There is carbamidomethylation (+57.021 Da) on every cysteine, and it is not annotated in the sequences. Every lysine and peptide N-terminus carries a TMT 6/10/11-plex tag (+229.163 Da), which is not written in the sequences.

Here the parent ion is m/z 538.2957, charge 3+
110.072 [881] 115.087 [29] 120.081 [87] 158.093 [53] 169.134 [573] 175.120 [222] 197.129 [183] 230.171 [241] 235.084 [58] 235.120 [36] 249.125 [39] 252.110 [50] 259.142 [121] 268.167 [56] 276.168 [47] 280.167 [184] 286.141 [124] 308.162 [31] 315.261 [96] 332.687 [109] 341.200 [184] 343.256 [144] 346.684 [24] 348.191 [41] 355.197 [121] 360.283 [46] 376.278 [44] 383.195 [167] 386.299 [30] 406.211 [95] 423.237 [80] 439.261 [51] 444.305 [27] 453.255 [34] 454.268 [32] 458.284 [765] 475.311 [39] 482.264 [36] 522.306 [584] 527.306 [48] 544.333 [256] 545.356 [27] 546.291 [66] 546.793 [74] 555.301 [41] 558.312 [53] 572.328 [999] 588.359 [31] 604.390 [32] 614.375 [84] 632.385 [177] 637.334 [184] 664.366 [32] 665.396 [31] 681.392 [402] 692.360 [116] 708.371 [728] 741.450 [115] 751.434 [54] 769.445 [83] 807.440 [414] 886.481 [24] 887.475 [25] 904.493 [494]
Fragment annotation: 175.12 = y1 +R, 276.17 = y2 +T, 423.24 = y3 +F, 522.31 = y4 +V, 637.33 = y5 +D, 708.37 = y6 +A, 807.44 = y7 +V, 904.49 = y8 +P, 343.26 = b1 +I, 458.28 = b2 +D, 572.33 = b3 +N, 355.20 = b4^2+ +H, 453.26 = b6^2+ +PV, 546.29 = b8^2+ +AD, 158.09 = y1-NH3, 259.14 = y2-NH3, 406.21 = y3-NH3, 886.48 = y8-H2O, 887.48 = y8-NH3, 555.30 = b3-NH3, 692.36 = b4-NH3, 346.68 = b4-NH3^2+, 315.26 = a1, 544.33 = a3, 169.13 = int(PV-CO), 197.13 = int(PV), 235.12 = int(HP), 249.13 = int(FT), 252.11 = int(NH), 268.17 = int(PVA), 286.14 = int(VAD), 383.20 = int(PVAD), 482.26 = int(PVADV), 110.07 = imm H, 120.08 = imm F, 230.17 = whole tag, 546.79 = b8^2+ iso1
Matches:
  IDNHPVADVFTR	confident, 99%
PTMs: only the fixed ones; Chemical formula: C69[13C]4H114N19[15N]O21; Error: +5.0 ppm; Matched intensity: 80%; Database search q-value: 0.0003; Protein match: tRNA pseudouridine synthase A (truA, B8FTY6); Location: 119-130; Protein's organism: Desulfitobacterium hafniense; Residues the ladder does not order: none

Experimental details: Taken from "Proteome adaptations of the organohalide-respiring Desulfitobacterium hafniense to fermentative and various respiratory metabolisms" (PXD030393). The sample was prepared from Desulfitobacterium hafniense DCB-2. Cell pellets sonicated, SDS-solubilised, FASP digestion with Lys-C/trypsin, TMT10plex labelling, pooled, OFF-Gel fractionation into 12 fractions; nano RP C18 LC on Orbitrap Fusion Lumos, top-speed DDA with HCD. Digest: trypsin. Recorded with HCD fragmentation (instrument: Orbitrap Fusion Lumos).